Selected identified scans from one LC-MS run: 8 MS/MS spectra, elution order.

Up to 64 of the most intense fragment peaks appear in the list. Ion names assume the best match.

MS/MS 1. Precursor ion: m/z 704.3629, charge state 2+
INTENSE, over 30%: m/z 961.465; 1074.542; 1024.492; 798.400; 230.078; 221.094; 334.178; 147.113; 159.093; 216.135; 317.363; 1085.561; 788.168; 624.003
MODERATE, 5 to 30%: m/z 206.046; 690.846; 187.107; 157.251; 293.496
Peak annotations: y1 147.113; y7 798.400; y8 961.465; y9 1074.542; b2 221.094; b3 334.178; y2-H2O 216.135
Sequence: YGILYNSSYISK
Chance of being right: 0.90

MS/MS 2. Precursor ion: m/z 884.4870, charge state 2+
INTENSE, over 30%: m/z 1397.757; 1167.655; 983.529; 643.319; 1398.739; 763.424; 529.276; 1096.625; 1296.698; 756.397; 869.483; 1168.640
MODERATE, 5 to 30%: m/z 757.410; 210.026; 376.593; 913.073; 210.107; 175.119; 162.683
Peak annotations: y1 175.119; y4 529.276; y5 643.319; y6 756.397; y7 869.483; y8 983.529; y9 1096.625; y10 1167.655; y11 1296.698; y12 1397.757; y13(2+) 763.424
Sequence: EIKTEALNLINPEQR
Chance of being right: 0.99

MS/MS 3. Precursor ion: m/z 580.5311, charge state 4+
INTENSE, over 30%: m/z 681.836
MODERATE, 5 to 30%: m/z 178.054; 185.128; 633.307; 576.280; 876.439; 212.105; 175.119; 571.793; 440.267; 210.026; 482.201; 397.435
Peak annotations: y1 175.119; y9(2+) 576.280; y10(2+) 633.307; y11(2+) 681.836; b4 482.201; AL internal 185.128; PN internal 212.105
Sequence: EHNTLNTFPNMALNEDFRR
Chance of being right: 0.90

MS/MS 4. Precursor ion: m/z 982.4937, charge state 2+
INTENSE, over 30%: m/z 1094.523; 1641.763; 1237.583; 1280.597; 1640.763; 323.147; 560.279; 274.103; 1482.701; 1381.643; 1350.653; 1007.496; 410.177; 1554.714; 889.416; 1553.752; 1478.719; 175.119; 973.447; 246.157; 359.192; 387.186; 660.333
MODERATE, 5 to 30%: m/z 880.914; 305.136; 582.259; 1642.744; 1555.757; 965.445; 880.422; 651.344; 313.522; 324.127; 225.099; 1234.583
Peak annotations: y1 175.119; y5 651.344; y11 1237.583; y12 1350.653; y13 1478.719; b3 274.103; b4 387.186; a4 359.192
Sequence: TGDIVQINDNGSVTFLDR
Chance of being right: 0.90
Apparently also in the isolation window: NAHSATTWSGQYVGGAEAR, 2+, precursor 981.96. Ions: y2 246.157; b3 323.147; b4 410.177; y6 560.279; b6 582.259; y11 1094.523; y12 1280.597; y13 1381.643; y14 1482.701; y16 1640.763

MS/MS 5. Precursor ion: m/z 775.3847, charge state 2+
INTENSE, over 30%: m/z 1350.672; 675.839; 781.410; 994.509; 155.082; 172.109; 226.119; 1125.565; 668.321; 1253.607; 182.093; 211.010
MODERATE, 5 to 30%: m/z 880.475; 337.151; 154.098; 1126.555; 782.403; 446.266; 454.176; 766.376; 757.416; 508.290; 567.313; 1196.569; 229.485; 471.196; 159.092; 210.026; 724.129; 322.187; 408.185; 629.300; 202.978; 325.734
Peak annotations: y4 508.290; y5 668.321; y6 781.410; y7 880.475; y8 994.509; y9 1125.565; y11 1253.607; y12 1350.672; y12(2+) 675.839; b2-H2O 182.093; b4-NH3 337.151; b5-NH3 408.185; a2 172.109; precursor-H2O(2+) 766.376; PG internal 155.082; APG internal 226.119
Sequence: QAPGAMNVLC(cam)GLYR
Chance of being right: 0.99

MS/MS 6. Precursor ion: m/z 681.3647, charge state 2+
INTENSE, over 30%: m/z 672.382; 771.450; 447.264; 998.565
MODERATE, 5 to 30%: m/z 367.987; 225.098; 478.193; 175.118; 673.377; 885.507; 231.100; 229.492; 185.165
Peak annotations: y1 175.118; y6 672.382; y7 771.450; y9 998.565; b4 478.193
Sequence: (ac)-SSFNLVGVINNR
Chance of being right: 0.90

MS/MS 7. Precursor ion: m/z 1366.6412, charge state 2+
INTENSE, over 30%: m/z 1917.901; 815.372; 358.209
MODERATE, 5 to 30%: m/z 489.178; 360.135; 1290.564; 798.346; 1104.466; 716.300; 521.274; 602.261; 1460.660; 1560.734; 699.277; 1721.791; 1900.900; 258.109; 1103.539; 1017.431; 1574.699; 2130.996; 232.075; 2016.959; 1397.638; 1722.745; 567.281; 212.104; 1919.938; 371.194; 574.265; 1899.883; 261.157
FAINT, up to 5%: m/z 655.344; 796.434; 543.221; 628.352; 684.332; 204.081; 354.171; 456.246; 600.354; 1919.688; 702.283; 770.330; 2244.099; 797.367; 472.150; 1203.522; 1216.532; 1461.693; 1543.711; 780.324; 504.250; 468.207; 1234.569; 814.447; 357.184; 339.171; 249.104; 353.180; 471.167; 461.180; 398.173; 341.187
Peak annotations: y2 261.157; y3 358.209; y4 521.274; y5 684.332; y8 1017.431; y9 1104.466; y10 1203.522; y11 1290.564; y13 1460.660; y14 1574.699; y15 1721.791; y18 2016.959; y19 2130.996; y20 2244.099; b2 232.075; b3 360.135; b4 489.178; b5 602.261; b6 716.300; b7 815.372; b18 1917.901; y3-NH3 341.187; y4-NH3 504.250; b4-H2O 471.167; b4-NH3 472.150; b6-NH3 699.277; b7-H2O 797.367; b7-NH3 798.346; b18-H2O 1899.883; b18-NH3 1900.900; a2 204.081; a4 461.180; a5 574.265; PN internal 212.104; QE internal 258.109; QEL-H2O internal 353.180; QEL internal 371.194; ELNV internal 456.246
Sequence: C(cam)AQELNVPVFNGISVSSDMYYPNK
Chance of being right: 0.99

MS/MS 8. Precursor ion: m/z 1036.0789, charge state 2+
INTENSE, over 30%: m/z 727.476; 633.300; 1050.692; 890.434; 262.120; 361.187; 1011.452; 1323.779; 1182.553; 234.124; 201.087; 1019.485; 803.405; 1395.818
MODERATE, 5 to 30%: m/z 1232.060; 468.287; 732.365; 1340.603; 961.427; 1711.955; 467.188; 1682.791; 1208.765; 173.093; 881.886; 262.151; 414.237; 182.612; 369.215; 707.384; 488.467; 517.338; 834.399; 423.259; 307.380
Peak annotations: y5 517.338; y7 727.476; y10 1050.692; y12 1208.765; y13 1323.779; b2 262.120; b3 361.187; a2 234.124; SAPI internal 369.215; PISAV internal 468.287
Sequence: NFVSGTAADSAPIIPISAVLK
Chance of being right: 0.90

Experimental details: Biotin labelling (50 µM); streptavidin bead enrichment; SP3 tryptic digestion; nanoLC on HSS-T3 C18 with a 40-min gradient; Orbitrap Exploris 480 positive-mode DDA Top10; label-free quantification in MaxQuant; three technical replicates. Proteins were subjected to digestion with trypsin. Note that fragmentation was by HCD.